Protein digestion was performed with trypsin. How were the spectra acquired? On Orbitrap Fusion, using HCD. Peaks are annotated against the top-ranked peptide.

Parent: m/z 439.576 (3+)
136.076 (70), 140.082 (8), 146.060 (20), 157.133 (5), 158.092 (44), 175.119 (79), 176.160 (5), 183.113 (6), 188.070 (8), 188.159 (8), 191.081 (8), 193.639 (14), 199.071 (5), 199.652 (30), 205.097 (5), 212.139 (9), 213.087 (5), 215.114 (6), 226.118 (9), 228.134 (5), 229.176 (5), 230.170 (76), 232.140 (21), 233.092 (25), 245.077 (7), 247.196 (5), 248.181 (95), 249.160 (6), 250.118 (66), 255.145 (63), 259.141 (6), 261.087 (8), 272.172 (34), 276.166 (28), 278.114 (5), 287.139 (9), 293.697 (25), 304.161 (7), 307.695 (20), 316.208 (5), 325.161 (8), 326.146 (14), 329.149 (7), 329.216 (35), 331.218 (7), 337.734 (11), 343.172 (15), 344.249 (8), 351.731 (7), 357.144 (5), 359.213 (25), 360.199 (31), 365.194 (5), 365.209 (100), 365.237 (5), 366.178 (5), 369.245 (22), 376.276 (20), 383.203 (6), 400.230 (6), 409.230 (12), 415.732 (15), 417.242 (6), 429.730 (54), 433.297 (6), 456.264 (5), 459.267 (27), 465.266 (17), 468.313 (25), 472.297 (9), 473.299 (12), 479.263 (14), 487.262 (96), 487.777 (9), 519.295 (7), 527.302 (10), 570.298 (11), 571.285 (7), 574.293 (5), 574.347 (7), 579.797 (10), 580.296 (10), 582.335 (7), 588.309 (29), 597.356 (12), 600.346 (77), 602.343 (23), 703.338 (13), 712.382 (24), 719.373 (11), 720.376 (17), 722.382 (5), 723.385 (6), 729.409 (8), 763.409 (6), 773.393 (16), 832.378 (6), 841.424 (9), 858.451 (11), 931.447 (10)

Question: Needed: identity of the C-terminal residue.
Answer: Arginine, R.

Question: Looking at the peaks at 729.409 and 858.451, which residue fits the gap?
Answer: The two peaks differ by 129.042; this matches glutamate (E), residue mass 129.043.

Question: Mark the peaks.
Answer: 158.09 y1-NH3 | 175.12 y1 | 193.64 b1++ | 215.11 y2-NH3 | 230.17 tag ion | 232.14 y2 | 307.70 b3++ | 343.17 y3-NH3 | 360.20 y3 | 365.21 b4++ | 429.73 b5++ | 459.27 y4 | 468.31 b2-NH3 | 479.26 b6++ | 570.30 y5-H2O | 571.29 y5-NH3 | 588.31 y5 | 597.36 b3-NH3 | 703.34 y6 | 712.38 b4-NH3 | 729.41 b4 | 832.38 y7 | 841.42 b5-NH3 | 858.45 b5 | 931.45 y8

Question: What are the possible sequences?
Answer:
- [TMT6plex]-RVEDEVQGR, 99%

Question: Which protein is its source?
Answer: WD repeat-containing protein 81 (Wdr81, D4A929), residues 885 to 893.

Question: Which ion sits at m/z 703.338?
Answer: m/z 703.338, ion y6, the last 6 residues (DEVQGR), charge 1+.

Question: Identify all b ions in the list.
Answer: b1, b3, b4, b5 and b6.